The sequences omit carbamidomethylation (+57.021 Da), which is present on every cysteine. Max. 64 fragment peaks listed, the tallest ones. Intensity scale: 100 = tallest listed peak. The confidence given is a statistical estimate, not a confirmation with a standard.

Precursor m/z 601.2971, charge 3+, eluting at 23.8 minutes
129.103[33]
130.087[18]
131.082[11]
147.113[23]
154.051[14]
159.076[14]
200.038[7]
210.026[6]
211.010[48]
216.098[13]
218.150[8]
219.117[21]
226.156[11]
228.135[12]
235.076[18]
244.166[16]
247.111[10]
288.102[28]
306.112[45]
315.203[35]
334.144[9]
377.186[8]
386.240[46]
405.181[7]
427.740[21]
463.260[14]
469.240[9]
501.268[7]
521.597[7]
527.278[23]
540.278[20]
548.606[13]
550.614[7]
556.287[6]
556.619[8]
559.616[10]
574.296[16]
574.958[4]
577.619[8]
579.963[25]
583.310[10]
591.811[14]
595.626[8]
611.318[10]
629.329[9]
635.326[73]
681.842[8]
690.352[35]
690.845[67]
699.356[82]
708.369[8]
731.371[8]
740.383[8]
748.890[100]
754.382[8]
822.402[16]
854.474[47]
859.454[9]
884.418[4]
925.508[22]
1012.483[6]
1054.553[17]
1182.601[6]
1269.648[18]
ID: ASM[+15.9949]VQSQEAPKQDAPAK [99%]
PTMs: oxidation on M3 | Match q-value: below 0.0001 | Source protein: Ribosome-binding protein 1 (Rrbp1, Q99PL5)
Ions assigned: y1-H2O (129.103), y1-NH3 (130.087), a2 (131.082), y1 (147.113), b2 (159.076), QS internal (216.098), y2 (218.150), M[+15.9949]V-CO internal (219.117), PK internal (226.156), VQ internal (228.135), SM[+15.9949] internal (235.076), M[+15.9949]V internal (247.111), b3-H2O (288.102), b3 (306.112), y3 (315.203), SM[+15.9949]V internal (334.144), a4 (377.186), y4 (386.240), b4 (405.181), y8++ (427.740), y9++ (463.260), b5-CH4SO (469.240), y5 (501.268), PKQDA internal (540.278), y15+++ (548.606), y16+++ (577.619), precursor-CH4SO+++ (579.963), y11++ (591.811), precursor-NH3+++ (595.626), y6-H2O (611.318), y6 (629.329), y12++ (635.326), y13-H2O++ (690.352), y13-NH3++ (690.845), y13++ (699.356), y14++ (748.890), y15++ (822.402), y8 (854.474), b9-CH4SO (884.418), y9 (925.508), y10 (1054.553), y12 (1269.648)

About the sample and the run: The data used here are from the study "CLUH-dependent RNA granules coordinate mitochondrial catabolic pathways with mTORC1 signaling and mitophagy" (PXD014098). Sample: Mus musculus. Sample details: material: primary hepatocytes; genotype: liver-specific Cluh knockout. For digestion, trypsin was used. Fragment spectra were generated by HCD and measured on Q Exactive.